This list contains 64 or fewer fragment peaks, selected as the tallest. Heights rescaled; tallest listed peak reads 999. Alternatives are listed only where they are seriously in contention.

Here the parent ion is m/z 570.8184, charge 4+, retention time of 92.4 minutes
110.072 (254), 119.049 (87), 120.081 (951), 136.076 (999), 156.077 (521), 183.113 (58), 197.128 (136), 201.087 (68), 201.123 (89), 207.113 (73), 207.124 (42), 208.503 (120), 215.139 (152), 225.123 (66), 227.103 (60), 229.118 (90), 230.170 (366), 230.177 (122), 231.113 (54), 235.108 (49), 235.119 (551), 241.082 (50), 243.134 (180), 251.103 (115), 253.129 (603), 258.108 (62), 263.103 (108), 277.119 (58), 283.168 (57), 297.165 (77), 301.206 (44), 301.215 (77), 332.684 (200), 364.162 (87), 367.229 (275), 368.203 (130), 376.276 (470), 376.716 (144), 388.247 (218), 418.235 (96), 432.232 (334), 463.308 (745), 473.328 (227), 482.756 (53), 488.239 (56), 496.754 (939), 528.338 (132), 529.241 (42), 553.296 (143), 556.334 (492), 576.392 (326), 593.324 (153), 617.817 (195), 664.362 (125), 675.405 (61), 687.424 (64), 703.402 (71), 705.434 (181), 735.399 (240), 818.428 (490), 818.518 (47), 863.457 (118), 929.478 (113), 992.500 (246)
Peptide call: (+229.16)-HPEAAQEIEVELELSK(+229.16) (confidence 99%)
Chemical formula: C95[13C]8H168N22[15N]2O33
Share of listed intensity explained: 42%
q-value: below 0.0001
Taxon: Homo sapiens
Measured neutral mass: 2279.244 Da
Stretches of unproven order: P2-E3, V10-E11
Marked peaks: {"y1": 376.276, "y2": 463.308, "y3": 576.392, "y4": 705.434, "y5": 818.518, "b1": 367.229, "b3": 593.324, "b3^2+": 297.165, "b4": 664.362, "b4^2+": 332.684, "b5": 735.399, "b5^2+": 368.203, "b6": 863.457, "b6^2+": 432.232, "b7": 992.500, "b7^2+": 496.754, "b8^2+": 553.296, "b9^2+": 617.817, "y4-H2O": 687.424, "b7-NH3^2+": 488.239, "Imm-H": 110.072, "whole tag": 230.170}

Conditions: Source organism: Homo sapiens. Protease for the digest: trypsin. Which instrument and fragmentation? Q Exactive HF and HCD.